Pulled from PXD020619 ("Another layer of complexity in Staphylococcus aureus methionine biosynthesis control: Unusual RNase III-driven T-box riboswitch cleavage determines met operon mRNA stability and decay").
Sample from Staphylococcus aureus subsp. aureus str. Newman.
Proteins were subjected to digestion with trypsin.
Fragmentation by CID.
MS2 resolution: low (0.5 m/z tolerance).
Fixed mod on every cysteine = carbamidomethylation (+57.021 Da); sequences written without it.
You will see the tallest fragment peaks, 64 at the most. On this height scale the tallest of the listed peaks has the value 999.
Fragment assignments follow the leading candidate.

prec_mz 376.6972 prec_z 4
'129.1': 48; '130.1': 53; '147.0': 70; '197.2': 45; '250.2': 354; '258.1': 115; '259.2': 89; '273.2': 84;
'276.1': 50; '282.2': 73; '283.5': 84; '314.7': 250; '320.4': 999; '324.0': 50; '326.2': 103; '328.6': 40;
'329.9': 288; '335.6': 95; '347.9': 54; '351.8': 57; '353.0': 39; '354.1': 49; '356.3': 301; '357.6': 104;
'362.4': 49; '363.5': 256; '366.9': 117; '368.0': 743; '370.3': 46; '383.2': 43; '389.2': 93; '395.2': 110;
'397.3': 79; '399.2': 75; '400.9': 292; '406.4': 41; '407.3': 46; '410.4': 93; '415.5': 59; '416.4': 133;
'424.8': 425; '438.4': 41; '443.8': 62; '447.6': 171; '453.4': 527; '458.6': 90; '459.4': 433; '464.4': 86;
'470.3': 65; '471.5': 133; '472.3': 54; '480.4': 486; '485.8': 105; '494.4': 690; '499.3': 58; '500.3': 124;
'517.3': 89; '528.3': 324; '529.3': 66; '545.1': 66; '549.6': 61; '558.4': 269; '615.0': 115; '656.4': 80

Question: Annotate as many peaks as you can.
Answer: 129.1 (y1-H2O+), 147.0 (y1+), 258.1 (y2-H2O+), 276.1 (y2+), 356.3 (y6++), 389.2 (y3+), 397.3 (b6++), 399.2 (b3+), 424.8 (y7++), 453.4 (b11+++), 464.4 (y11+++), 494.4 (b8++), 499.3 (y4-H2O+), 500.3 (y4-NH3+ or a4+), 517.3 (y4+), 528.3 (b4+), 529.3 (b4+ isotope), 558.4 (b9++), 615.0 (b10++), 656.4 (b5+)

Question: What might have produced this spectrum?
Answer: LREEQHGHQIEK (99%)

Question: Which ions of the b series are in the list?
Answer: b3, b4, b5, b6, b8, b9, b10 and b11.